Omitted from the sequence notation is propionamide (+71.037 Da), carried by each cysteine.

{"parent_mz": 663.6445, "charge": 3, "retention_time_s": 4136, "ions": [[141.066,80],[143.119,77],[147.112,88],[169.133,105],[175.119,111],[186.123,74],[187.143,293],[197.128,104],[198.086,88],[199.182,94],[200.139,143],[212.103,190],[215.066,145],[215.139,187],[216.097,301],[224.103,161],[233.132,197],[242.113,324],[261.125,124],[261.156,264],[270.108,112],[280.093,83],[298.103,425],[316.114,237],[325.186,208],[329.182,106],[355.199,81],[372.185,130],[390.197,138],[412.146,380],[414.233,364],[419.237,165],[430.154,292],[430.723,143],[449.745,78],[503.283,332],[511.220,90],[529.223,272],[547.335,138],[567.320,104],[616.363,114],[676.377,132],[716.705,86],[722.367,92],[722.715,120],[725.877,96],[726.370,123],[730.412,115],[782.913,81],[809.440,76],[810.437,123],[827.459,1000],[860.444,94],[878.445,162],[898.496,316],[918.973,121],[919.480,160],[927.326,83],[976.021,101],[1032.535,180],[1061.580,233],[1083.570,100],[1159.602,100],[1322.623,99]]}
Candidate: (fo)-DATNVGDEGGFAPNILENK, probability 90%
PTMs: formylation on the N-terminus | Explained intensity: 54% | Backbone bonds with an ion: 13 of 18 | Protein's organism: Bos taurus | Measured neutral mass: 1987.912 Da
Peak identities:
147.112 → y1
198.086 → int TN-H2O
212.103 → int PN
215.066 → b2
216.097 → int TN
261.156 → y2
298.103 → b3-H2O
316.114 → b3
325.186 → int PNI
372.185 → y3-H2O
390.197 → y3
412.146 → b4-H2O
414.233 → y7^2
430.154 → b4
449.745 → y8^2
503.283 → y4
511.220 → b5-H2O
529.223 → b5
616.363 → y5
730.412 → y6
809.440 → y7-H2O
810.437 → y7-NH3
827.459 → y7
898.496 → y8
927.326 → b10-NH3
1159.602 → y11

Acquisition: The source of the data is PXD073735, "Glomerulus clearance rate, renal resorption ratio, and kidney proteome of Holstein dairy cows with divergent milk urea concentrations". Organism(s): Bos taurus. Experimental condition: strain: German Holstein; material: kidney cortex and medulla; medium: total mixed ration, 15% crude protein. For digestion, trypsin was used. Acquisition was done on Q Exactive HF.